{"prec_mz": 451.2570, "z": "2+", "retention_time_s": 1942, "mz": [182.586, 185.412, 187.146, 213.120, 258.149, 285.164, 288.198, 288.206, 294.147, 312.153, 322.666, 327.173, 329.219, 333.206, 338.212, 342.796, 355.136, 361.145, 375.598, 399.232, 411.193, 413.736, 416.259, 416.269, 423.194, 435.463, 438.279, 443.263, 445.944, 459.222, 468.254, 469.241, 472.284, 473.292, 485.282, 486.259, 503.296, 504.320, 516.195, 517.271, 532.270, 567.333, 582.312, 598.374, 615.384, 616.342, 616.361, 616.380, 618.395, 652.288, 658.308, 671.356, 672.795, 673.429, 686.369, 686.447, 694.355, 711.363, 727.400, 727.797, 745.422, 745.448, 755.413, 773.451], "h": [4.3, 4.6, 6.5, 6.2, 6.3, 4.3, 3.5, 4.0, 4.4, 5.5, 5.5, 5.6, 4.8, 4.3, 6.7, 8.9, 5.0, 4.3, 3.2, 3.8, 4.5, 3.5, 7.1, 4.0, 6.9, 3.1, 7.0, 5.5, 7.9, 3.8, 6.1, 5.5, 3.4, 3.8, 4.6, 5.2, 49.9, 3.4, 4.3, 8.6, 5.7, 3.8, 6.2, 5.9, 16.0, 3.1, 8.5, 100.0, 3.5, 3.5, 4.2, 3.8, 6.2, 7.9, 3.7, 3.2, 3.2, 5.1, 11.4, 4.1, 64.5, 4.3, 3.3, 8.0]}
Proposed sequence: ERLSQLR [tentative, 45%]; alternatively GLDLTNLR [doubtful, 30%]; alternatively GIIDSQIR [doubtful, 10%]
The evidence is split between these peptides.
Annotation (best match): 288.206 (y2) | 416.259 (y3) | 503.296 (y4) | 616.380 (y5) | 399.232 (b3) | 486.259 (b4) | 727.400 (b6) | 485.282 (y4-H2O) | 598.374 (y5-H2O) | 468.254 (b4-H2O) | 469.241 (b4-NH3) | 258.149 (a2)

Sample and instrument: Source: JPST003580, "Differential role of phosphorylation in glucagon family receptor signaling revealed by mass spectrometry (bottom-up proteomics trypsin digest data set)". The origin of the sample is Homo sapiens. Sample conditions: strain: FreeStyle 293-F; material: cells; treatment: GIP (1-42); dose: 1 µM; time: 10 min. The sample was digested using trypsin.